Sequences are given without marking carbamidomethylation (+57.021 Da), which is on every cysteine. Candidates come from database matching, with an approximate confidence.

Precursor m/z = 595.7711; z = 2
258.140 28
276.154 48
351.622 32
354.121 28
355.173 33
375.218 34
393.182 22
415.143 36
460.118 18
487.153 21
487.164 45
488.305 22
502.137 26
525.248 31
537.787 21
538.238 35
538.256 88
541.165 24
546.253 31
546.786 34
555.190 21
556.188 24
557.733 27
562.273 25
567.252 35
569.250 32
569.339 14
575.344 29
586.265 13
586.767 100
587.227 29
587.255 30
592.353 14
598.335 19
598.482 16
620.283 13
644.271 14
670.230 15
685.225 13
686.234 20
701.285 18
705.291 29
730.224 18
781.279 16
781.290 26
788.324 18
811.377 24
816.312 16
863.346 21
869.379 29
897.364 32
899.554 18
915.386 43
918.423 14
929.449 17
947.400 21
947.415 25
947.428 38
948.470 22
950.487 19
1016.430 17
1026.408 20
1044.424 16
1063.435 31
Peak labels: 276.154 = y2 +EK, 375.218 = y3 +V, 488.305 = y4 +L, 575.344 = y5 +S, 947.415 = y7 +Y(+79.97)E, 538.256 = y8 2+ +K, 487.164 = b3 +DKY(+79.97), 816.312 = b6 +ESL, 915.386 = b7 +V, 1044.424 = b8 +E, 258.140 = y2-H2O, 685.225 = b5-H2O, 897.364 = b7-H2O, 1026.408 = b8-H2O, 788.324 = a6, 1016.430 = a8, 546.786 = precursor-H3PO4 2+, 586.767 = precursor-H2O 2+, 587.255 = precursor-NH3 2+
Sequence: DKY(+79.97)ESLVEK 99%
Elemental formula: C49H80N11O21P; Calculated mass: 1189.5268 Da; Mass error: +0.7 ppm; Cleavages seen: 8 of 8; Protein: Deoxycytidine kinase (DCK, P27707)

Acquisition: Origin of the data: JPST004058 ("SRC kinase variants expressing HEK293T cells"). Sample from Homo sapiens. Conditions of this sample: strain: HEK293T; material: cell lysate; extract: TiO2 phosphopeptide enrichment. Proteins were cut into peptides with trypsin.